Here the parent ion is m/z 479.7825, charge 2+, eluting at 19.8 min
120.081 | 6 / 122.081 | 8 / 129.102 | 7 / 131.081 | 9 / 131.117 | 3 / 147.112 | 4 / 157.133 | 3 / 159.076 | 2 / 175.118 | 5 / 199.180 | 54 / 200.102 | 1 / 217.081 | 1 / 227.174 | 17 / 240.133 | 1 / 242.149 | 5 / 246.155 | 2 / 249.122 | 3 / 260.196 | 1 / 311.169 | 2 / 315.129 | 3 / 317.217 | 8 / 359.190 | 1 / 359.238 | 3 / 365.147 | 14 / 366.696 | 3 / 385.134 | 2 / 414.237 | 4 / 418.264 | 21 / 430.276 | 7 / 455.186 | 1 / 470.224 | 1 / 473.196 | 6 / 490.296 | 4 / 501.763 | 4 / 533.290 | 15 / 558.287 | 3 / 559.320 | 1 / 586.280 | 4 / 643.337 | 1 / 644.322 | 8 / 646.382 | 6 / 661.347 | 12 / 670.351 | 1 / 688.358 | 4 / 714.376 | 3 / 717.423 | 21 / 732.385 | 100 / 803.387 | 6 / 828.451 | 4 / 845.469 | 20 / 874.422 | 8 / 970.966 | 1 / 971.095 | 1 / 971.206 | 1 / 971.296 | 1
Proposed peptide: LLAQDTGIK (confidence 0.99)
Modified residues: none
Calculated monoisotopic mass: 957.5495 Da
Share of listed intensity explained: 65%
Bonds covered: 8 of 8
Species: Spironucleus salmonicida
Neutral mass: 957.550 Da
Order not fixed by the main ion series: none
Peak annotations: y1-H2O = 129.102; y1 = 147.112; a2 = 199.180; int AQ = 200.102; int DT = 217.081; b2 = 227.174; y2 = 260.196; int AQD = 315.129; y3 = 317.217; y7 2+ = 366.696; y8-H2O 2+ = 414.237; y4 = 418.264; y5 = 533.290; y6-H2O = 643.337; y6-NH3 = 644.322; y6 = 661.347; y7-H2O = 714.376; y7 = 732.385; y8 = 845.469
Another precursor seems to contribute: SAFEKADEEALAR (3+), giving b2 = 159.076; y1 = 175.118; y2 = 246.155; y3 = 359.238; y4 = 430.276; y5 = 559.320; y6 = 688.358; y7 = 803.387; y8 = 874.422

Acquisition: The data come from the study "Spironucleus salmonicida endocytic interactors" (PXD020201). The sample material stems from Spironucleus salmonicida. Recorded for this sample: extract: native anti-HA co-immunoprecipitation eluate. Protein digestion was performed with trypsin. Acquisition instrument: Orbitrap Fusion Lumos.